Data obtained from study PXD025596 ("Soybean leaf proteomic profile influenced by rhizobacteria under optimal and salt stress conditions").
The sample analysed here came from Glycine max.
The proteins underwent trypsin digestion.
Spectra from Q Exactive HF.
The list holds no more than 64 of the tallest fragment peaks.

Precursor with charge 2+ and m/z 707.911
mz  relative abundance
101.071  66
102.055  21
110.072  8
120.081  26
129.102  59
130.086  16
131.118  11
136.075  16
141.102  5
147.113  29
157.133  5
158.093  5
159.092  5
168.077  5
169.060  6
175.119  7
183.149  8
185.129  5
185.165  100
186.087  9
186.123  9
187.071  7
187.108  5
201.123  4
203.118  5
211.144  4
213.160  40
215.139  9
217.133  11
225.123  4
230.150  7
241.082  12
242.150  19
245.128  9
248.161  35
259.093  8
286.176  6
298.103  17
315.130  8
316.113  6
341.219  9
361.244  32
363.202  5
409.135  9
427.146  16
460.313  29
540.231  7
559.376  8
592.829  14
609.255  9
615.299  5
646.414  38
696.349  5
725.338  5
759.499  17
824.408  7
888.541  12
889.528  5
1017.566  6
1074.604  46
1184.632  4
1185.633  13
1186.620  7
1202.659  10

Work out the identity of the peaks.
{"y1 +K": 147.113, "y2 +T": 248.161, "y3 +L": 361.244, "y4 +V": 460.313, "y5 +V": 559.376, "y6 +S": 646.414, "y7 +L": 759.499, "y8 +E": 888.541, "y10 +GE": 1074.604, "y11 +Q": 1202.659, "b2 +VL": 213.160, "b3 +Q": 341.219, "y1-H2O": 129.102, "y1-NH3": 130.086, "y2-H2O": 230.150, "y11-NH3": 1185.633, "y11-H2O²⁺": 592.829, "a2": 185.165, "int. QG-CO": 158.093, "int. GE-H2O": 169.060, "int. QG": 186.087, "int. GE": 187.071, "int. SV": 187.108, "int. LS": 201.123, "int. LT": 215.139, "int. EE-H2O": 241.082, "int. LQ": 242.150, "int. EE": 259.093, "int. SVV": 286.176, "int. GEE-H2O": 298.103, "int. QGE": 315.130, "int. GEE": 316.113, "imm Q": 101.071, "imm E": 102.055}

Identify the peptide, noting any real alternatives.
  VLQGEELSVVLTK [firm]

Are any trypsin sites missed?
No missed cleavages.

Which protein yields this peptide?
Magnesium-chelatase subunit ChlI, chloroplastic (CHLI, P93162), residues 162 to 174 (not unique: other genes encoding it, 3).